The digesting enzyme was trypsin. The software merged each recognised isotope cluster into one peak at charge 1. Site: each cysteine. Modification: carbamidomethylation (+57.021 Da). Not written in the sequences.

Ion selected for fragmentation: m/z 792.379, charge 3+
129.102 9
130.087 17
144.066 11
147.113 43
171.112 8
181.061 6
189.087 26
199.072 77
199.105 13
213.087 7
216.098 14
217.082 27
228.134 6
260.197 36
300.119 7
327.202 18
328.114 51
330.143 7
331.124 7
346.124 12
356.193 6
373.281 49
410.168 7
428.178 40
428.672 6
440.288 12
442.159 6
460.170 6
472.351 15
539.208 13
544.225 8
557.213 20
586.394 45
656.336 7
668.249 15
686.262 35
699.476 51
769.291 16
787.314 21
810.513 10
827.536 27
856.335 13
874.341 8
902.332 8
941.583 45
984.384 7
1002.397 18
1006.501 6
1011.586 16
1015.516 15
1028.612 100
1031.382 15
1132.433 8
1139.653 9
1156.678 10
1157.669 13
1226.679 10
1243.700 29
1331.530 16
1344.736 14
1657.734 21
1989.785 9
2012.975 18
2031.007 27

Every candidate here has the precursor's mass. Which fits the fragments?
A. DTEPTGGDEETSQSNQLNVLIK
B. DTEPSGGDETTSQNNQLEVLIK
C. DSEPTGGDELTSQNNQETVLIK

A, DTEPTGGDEETSQSNQLNVLIK. Count the b and y ions that match: 19 for A, 7 for B and 4 for C.

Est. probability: 0.99
Annotation: 129.102 [y1-H2O+] | 130.087 [y1-NH3+] | 147.113 [y1+] | 189.087 [a2+] | 199.072 [b2-H2O+] | 216.098 [SQ internal] | 217.082 [b2+] | 228.134 [LN internal] | 260.197 [y2+] | 327.202 [LNV internal] | 328.114 [b3-H2O+] | 330.143 [QSN internal] | 331.124 [TGGD internal] | 346.124 [b3+] | 356.193 [NQL internal] | 373.281 [y3+] | 428.178 [PTGGD internal] | 440.288 [LNVL internal] | 472.351 [y4+] | 544.225 [b5+] | 586.394 [y5+] | 699.476 [y6+] | 810.513 [y7-NH3+] | 827.536 [y7+] | 874.341 [a9+] | 902.332 [b9+] | 941.583 [y8+] | 1006.501 [y19-H2O++] | 1011.586 [y9-NH3+] | 1015.516 [y19++] | 1028.612 [y9+] | 1031.382 [b10+] | 1132.433 [b11+] | 1139.653 [y10-NH3+] | 1156.678 [y10+] | 1226.679 [y11-NH3+] | 1243.700 [y11+] | 1344.736 [y12+] | 2012.975 [y19-NH3+]